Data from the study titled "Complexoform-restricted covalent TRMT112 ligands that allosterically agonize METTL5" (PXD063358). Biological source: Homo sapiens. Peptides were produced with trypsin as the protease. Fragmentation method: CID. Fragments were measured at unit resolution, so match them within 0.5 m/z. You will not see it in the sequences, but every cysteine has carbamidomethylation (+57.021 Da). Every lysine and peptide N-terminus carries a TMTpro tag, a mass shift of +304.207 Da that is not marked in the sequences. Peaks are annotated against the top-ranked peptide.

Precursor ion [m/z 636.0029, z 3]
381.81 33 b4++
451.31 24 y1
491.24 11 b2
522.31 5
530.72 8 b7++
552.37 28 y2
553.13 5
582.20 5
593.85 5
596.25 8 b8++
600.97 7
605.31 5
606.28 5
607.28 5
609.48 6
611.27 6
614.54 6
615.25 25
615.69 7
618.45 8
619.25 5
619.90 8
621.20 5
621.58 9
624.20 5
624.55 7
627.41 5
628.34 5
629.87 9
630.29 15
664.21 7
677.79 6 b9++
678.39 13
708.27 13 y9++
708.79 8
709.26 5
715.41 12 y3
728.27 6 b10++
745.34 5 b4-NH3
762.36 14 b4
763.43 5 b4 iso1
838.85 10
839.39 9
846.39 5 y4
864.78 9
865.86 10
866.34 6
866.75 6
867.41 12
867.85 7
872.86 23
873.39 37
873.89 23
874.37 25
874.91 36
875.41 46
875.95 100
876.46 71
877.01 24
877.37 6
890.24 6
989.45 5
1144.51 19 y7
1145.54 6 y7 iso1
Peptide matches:
1) ADRDPSNMYTK (0.99)
Mods: only the fixed ones; Formula: C69[13C]14H134N18[15N]4O26S; Error: -2.2 ppm; Matched intensity: 23%; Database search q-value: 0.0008; Protein: UDP-N-acetylglucosamine transferase subunit ALG14 (ALG14, Q96F25); Residues: 89-99; Neutral mass: 1904.987 Da; Order taken from the database: A1-D2, R3-D4, P5-N7